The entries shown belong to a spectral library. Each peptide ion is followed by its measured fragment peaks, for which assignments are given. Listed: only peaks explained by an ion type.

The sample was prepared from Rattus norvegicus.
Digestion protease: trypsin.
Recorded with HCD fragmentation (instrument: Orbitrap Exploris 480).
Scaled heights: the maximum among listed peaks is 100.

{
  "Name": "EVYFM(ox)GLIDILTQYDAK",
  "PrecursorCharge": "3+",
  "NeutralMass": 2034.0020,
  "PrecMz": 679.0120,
  "mz": [120.080, 136.076, 201.125, 496.241, 624.300, 725.346, 743.312, 838.421, 856.386, 951.520, 1066.544],
  "I": [45, 38, 22, 26, 21, 100, 20, 68, 28, 22, 44],
  "ann": ["imm. F", "imm. Y", "a2", "y4", "y5", "y6", "b6", "y7", "b7", "y8", "y9"]
}
Match confidence: 90%

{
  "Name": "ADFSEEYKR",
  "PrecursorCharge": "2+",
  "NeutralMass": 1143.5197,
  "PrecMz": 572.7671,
  "mz": [120.081, 159.077, 175.119, 187.071, 207.113, 235.108, 263.103, 286.187, 303.214, 332.123, 334.140, 350.137, 353.680, 397.195, 403.162, 406.202, 466.278, 470.730, 479.735, 528.247, 537.250, 563.762, 577.307, 595.320, 706.349, 724.361, 793.382, 794.369, 811.393, 940.450, 941.444, 958.463, 1073.488],
  "I": [41, 6, 10, 9, 4, 13, 2, 2, 4, 2, 3, 2, 2, 3, 3, 11, 16, 5, 25, 2, 11, 4, 2, 31, 4, 42, 8, 5, 100, 2, 3, 36, 7],
  "ann": ["imm. F", "a2", "y1", "b2", "internal-FS-CO", "internal-FS", "internal-DF", "y2-NH3", "y2", "internal-DFS-H2O", "b3", "internal-DFS", "y5-H2O 2+", "y6-H2O 2+", "b4-H2O", "y6 2+", "y3", "y7-H2O 2+", "y7 2+", "y8-H2O 2+", "y8 2+", "parent-H2O 2+", "y4-H2O", "y4", "y5-H2O", "y5", "y6-H2O", "y6-NH3", "y6", "y7-H2O", "y7-NH3", "y7", "y8"]
}
Match confidence: 99%

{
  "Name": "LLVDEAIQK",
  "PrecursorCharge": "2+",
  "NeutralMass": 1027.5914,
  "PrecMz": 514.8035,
  "mz": [129.102, 199.181, 227.176, 258.145, 275.173, 316.113, 388.255, 415.183, 441.270, 459.293, 588.336, 703.361, 802.434, 915.523],
  "I": [15, 59, 21, 14, 20, 17, 16, 23, 42, 21, 16, 48, 100, 17],
  "ann": ["y1-H2O", "a2", "b2", "y2-NH3", "y2", "internal-DEA", "y3", "internal-VDEA", "b4", "y4", "y5", "y6", "y7", "y8"]
}
Match confidence: 99%